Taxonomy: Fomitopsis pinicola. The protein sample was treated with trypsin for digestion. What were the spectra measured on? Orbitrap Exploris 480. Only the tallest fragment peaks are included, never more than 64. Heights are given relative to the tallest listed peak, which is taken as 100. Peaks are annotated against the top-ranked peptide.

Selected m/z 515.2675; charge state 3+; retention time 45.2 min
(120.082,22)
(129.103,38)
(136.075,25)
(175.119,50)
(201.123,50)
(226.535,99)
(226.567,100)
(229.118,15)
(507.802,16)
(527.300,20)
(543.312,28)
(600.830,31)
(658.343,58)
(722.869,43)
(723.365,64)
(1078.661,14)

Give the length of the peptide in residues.
Residues: 14.

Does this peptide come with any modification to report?
No.

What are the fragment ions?
m/z 120.082: imm. F
m/z 175.119: y1
m/z 201.123: a2
m/z 229.118: b2
m/z 507.802: y9^2+
m/z 527.300: y5
m/z 543.312: y10^2+
m/z 600.830: y11^2+
m/z 658.343: y12^2+
m/z 722.869: y13^2+
m/z 723.365: y13^2+ iso1

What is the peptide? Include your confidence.
VEDDAIAFRPPGTR (0.99)

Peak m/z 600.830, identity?
m/z 600.830 is due to y11^2+, that is, the last 11 residues (DAIAFRPPGTR), charge 2+.

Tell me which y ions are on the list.
y1, y5, y9, y10, y11, y12 and y13.

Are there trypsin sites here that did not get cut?
The peptide contains none.

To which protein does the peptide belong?
Histone acetyltransferase type B catalytic subunit (FOMPIDRAFT_1037478, S8FAF4, Fomitopsis schrenkii), residues 115 to 128.